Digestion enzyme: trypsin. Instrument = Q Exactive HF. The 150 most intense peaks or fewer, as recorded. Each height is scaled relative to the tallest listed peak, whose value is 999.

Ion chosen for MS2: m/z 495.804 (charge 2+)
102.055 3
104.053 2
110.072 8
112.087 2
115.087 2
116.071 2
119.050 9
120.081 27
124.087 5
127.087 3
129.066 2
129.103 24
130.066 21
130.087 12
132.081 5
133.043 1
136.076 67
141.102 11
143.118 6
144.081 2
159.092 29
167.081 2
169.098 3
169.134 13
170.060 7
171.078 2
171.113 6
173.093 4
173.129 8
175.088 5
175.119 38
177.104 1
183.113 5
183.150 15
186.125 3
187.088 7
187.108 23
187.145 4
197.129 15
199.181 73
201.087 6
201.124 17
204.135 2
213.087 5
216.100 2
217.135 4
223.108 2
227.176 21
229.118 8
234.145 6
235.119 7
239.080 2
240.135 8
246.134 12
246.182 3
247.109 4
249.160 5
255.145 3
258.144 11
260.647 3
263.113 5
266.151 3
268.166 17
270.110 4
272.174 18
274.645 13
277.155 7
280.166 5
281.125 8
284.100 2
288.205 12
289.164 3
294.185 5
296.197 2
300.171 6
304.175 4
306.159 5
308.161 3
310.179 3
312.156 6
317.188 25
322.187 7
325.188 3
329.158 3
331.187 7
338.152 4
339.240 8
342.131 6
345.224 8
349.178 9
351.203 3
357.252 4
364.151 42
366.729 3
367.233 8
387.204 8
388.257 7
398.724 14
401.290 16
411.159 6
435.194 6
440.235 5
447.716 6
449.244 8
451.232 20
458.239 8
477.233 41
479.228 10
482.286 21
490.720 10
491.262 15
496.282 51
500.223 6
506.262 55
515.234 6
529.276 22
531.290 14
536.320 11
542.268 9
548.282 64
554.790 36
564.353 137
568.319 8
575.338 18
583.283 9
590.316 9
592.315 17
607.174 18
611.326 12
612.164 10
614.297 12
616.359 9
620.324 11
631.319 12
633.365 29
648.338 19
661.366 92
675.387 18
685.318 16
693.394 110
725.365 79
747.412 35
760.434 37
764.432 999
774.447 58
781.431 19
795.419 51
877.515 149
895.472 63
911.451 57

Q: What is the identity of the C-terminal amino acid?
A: Arginine, i.e. R.

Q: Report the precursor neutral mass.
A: The neutral mass is 989.593 Da, from (m/z − 1.00728) × 2.

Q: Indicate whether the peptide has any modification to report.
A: None.

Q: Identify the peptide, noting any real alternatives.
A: LIAEYLIR
How sure: 99%

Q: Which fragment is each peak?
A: y1 at 175.119; y2 at 288.205; y3 at 401.290; y4 at 564.353; y5 at 693.394; y6 at 764.432; y7 at 877.515; b2 at 227.176; b5 at 590.316; y5-H2O at 675.387; y6-NH3 at 747.412; a2 at 199.181; AE-CO internal at 173.093; AE internal at 201.087; YL-CO internal at 249.160; YL internal at 277.155; AEY internal at 364.151; IAEY internal at 477.233; immonium E at 102.055; immonium R-NH3 at 112.087; immonium Y at 136.076

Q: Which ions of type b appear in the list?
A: b2 and b5.